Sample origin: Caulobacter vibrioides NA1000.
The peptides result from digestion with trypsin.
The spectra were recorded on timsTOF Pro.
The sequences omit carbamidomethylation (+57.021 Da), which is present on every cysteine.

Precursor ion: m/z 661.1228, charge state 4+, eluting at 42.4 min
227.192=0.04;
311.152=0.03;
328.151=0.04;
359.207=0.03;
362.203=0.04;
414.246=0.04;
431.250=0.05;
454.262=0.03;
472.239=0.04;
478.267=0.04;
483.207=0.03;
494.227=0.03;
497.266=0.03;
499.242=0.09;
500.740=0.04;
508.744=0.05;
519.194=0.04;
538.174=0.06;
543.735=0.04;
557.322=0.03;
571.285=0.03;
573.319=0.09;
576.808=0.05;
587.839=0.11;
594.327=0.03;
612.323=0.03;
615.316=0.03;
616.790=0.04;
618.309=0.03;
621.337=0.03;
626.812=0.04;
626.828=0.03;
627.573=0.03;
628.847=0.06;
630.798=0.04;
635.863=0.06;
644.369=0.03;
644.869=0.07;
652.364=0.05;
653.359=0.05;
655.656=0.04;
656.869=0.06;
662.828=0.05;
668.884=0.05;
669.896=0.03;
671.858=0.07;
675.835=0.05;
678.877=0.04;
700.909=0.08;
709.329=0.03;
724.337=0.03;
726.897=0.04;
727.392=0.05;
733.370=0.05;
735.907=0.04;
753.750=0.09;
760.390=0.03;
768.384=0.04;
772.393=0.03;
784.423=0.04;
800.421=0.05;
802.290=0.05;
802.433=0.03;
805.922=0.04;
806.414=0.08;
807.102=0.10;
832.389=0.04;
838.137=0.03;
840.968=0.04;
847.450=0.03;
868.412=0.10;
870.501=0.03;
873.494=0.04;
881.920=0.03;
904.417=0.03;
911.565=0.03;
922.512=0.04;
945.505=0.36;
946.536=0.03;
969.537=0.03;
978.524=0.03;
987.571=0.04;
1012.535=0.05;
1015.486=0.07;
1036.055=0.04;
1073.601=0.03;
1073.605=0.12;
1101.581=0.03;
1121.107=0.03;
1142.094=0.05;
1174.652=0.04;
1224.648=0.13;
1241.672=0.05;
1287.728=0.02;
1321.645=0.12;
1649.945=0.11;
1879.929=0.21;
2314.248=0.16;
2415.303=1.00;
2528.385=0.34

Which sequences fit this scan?
LLTGERPEPTFLITKPFQPETVK
Match probability: 99%
Next best: -

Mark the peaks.
y21+	2415.30
y8+	945.51
y22+	2528.39
y20+	2314.25
b11-NH3+	1224.65
y5+	573.32
y12++	700.91
y11-NH3++	635.86
precursor-NH3++++	656.87
b11+	1241.67
b6-NH3+	653.36
y15++	873.49
y10+	1174.65
EPT internal	328.15
b11-H2O++	612.32
b9++	497.27
b11++	621.34
y11++	644.37
y9+	1073.60
y11+	1287.73

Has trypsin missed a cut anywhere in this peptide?
The peptide contains none.

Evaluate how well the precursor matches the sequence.
The theoretical value, m/z 661.1204, yields a relative error of +3.6 ppm.

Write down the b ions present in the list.
b9 and b11.